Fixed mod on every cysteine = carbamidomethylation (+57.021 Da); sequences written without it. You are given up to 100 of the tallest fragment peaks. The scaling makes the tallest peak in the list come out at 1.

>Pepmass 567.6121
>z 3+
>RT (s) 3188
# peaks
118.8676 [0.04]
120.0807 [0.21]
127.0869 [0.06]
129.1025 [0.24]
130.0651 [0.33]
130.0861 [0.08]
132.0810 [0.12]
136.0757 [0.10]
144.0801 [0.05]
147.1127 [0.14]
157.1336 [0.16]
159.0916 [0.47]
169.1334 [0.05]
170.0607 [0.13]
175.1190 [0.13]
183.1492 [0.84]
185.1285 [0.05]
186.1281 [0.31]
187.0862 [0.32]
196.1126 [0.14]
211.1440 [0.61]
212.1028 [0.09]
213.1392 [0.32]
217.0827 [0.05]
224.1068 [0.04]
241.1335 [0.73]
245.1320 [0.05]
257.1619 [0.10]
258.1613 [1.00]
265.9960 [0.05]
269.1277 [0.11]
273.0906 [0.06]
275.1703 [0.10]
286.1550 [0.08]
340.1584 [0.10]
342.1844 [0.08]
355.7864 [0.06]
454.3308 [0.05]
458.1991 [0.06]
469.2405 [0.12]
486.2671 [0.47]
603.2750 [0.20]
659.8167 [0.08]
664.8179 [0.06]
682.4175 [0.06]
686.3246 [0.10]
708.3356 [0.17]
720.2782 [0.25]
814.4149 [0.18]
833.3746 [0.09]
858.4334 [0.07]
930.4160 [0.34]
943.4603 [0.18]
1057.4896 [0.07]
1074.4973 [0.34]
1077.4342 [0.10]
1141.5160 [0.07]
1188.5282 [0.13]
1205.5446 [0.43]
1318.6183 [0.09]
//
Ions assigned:
- y1, 147.1127
- y2, 275.1703
- y4, 486.2671
- y7, 814.4149
- y8, 943.4603
- y9, 1074.4973
- y10, 1205.5446
- y10²⁺, 603.2750
- y11, 1318.6183
- y11²⁺, 659.8167
- y12²⁺, 708.3356
- b2, 286.1550
- y1-H2O, 129.1025
- y1-NH3, 130.0861
- y2-H2O, 257.1619
- y4-NH3, 469.2405
- a2, 258.1613
- int(PNQ), 340.1584
- int(PLM), 342.1844
- int(EGRD), 458.1991
- Imm-W, 159.0916
Likeliest peptide: WVPLMMEGRDPNQK [0.99]
Mods: none; Elemental formula: C74H117N21O21S2; Monoisotopic mass: 1699.8174 Da; Stretches of unproven order: W1-V2, G8-D10, P11-N12

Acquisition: The proteins had been digested by trypsin. Measured on Q Exactive (HCD).